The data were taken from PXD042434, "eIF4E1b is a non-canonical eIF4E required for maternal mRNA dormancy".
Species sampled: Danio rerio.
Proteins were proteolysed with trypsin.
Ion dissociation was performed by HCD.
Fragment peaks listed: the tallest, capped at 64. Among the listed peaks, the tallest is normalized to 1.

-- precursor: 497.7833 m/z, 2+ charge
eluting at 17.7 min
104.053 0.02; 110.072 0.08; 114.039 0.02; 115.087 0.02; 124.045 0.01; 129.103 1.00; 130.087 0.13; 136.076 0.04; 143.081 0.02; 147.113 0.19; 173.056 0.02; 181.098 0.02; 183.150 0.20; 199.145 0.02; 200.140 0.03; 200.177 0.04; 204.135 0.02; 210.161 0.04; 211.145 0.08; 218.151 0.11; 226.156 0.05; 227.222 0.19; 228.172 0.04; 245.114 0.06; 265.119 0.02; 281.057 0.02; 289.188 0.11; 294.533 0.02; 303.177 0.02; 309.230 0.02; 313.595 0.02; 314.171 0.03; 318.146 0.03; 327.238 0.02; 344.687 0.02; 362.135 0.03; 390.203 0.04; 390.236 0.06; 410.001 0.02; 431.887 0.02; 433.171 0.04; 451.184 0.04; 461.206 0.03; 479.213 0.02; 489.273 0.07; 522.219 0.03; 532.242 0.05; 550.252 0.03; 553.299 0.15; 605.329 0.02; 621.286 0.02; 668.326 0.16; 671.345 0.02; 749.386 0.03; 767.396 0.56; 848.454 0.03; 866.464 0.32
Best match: KVVDYTAAK, 99%
Modified residues: none
Elemental formula: C45H75N11O14
Calculated mass: 993.5495 Da
Error: +2.6 ppm
Intensity explained: 76%
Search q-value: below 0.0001
Protein's organism: Danio rerio
Precursor neutral mass: 993.552 Da
Residues the ladder does not order: none
Fragment ions:
104.053 0.02 unassigned; 110.072 0.08 unassigned; 114.039 0.02 unassigned; 115.087 0.02 int. AA-28; 124.045 0.01 unassigned; 129.103 1.00 y1-18; 130.087 0.13 y1-17; 136.076 0.04 imm Y; 143.081 0.02 int. AA; 147.113 0.19 y1; 173.056 0.02 unassigned; 181.098 0.02 unassigned; 183.150 0.20 unassigned; 199.145 0.02 int. VV; 200.140 0.03 y2-18; 200.177 0.04 a2; 204.135 0.02 unassigned; 210.161 0.04 b2-18; 211.145 0.08 b2-17; 218.151 0.11 y2; 226.156 0.05 unassigned; 227.222 0.19 unassigned; 228.172 0.04 b2; 245.114 0.06 unassigned; 265.119 0.02 int. YT; 281.057 0.02 unassigned; 289.188 0.11 y3; 294.533 0.02 unassigned; 303.177 0.02 unassigned; 309.230 0.02 b3-18; 313.595 0.02 unassigned; 314.171 0.03 int. VVD; 318.146 0.03 unassigned; 327.238 0.02 b3; 344.687 0.02 b6-18(2+); 362.135 0.03 unassigned; 390.203 0.04 unassigned; 390.236 0.06 y4; 410.001 0.02 unassigned; 431.887 0.02 unassigned; 433.171 0.04 unassigned; 451.184 0.04 int. DYTA; 461.206 0.03 unassigned; 479.213 0.02 int. VDYT; 489.273 0.07 precursor-17(2+); 522.219 0.03 unassigned; 532.242 0.05 unassigned; 550.252 0.03 unassigned; 553.299 0.15 y5; 605.329 0.02 b5; 621.286 0.02 unassigned; 668.326 0.16 y6; 671.345 0.02 unassigned; 749.386 0.03 y7-18; 767.396 0.56 y7; 848.454 0.03 b8; 866.464 0.32 y8